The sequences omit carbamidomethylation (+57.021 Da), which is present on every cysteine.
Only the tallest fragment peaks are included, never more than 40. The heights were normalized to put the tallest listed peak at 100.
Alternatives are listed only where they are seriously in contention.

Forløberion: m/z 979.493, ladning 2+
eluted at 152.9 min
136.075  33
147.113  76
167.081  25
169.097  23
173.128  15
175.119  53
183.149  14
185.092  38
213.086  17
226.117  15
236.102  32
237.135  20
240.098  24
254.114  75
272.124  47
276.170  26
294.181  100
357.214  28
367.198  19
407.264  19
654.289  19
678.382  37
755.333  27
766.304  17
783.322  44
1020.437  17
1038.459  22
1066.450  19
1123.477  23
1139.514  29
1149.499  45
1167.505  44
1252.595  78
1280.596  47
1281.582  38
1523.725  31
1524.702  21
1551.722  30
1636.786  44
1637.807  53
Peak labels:
y2 294.18
a10 1252.60
y1 147.11
int. PSS-H2O 254.11
b10 1280.60
int. PSS 272.12
b9-H2O 1149.50
b6 783.32
b9 1167.51
y6 678.38
b13 1551.72
a9 1139.51
a6 755.33
y2-H2O 276.17
b2 240.10
a8 1038.46
b8 1066.45
b5 654.29
y3 407.26
b6-NH3 766.30
Possible sequences:
* (pyro)-QQEEREPWTLPSSIFK (99%)
PTMs: cyclisation to pyroglutamate on the N-terminus | Formula: C89H132N22O28 | Calculated mass: 1956.9581 Da | Matched intensity: 60% | Bonds covered: 9 of 15 | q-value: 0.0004 | Source protein: Flagellar associated protein (CHLRE_12g536600v5, A0A2K3D574) | Location: 2089-2104 | Protein's organism: Chlamydomonas reinhardtii | Neutral mass: 1956.971 Da | Order taken from the database: Q1-Q2, E3-R5, P7-W8, P11-S13

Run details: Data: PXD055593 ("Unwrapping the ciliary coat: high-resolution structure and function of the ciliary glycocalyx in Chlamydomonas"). The biological material was derived from Chlamydomonas reinhardtii. The sample: strain: M32; genotype: wild type; material: isolated cilia. The proteins underwent trypsin digestion. Instrument = Q Exactive HF; fragmentation = HCD.